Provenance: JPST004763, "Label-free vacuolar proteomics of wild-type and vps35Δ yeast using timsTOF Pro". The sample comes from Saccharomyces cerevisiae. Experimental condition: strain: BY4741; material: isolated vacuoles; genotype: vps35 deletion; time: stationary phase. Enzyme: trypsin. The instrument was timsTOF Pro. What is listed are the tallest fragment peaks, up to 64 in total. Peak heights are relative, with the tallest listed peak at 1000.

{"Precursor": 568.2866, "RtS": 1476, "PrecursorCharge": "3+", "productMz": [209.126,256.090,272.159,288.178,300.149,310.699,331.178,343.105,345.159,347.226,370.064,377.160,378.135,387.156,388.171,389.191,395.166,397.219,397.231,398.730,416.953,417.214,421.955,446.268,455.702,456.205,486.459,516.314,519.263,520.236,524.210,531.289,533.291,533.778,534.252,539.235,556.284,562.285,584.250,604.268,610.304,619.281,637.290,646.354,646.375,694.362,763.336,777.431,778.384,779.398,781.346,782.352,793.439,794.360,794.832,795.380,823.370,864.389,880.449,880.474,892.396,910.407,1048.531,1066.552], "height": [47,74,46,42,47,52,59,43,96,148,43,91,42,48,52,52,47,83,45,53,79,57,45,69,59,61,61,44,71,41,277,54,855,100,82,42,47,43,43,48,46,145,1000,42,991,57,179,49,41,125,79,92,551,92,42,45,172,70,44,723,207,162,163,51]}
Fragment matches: 347.226: y3+ | 533.291: y5+ | 646.375: y6+ | 793.439: y7+ | 880.474: y8+ | 1066.552: y9+ | 533.778: y9++ | 395.166: b3+ | 524.210: b4+ | 637.290: b5+ | 823.370: b6+ | 910.407: b7+ | 455.702: b7++ | 1048.531: y9-H2O+ | 377.160: b3-H2O+ | 378.135: b3-NH3+ | 619.281: b5-H2O+ | 892.396: b7-H2O+ | 520.236: b8-H2O++ | 795.380: a6+ | 562.285: precursor-H2O+++ | 456.205: b7++ M+1
Peptide: HQEELWSFIADSLK
Est. probability: 0.99
Close rivals: none
Mods: none
Molecular formula: C78H115N19O24
Monoisotopic mass: 1701.8362 Da
Backbone bonds with an ion: 8 of 13
Protein match: Hexokinase-1 (HXK1, P04806)
Location: 123-136
Species: Saccharomyces cerevisiae
Neutral mass: 1701.838 Da
Order not shown by the fragments: H1-E3, A10-D11, S12-K14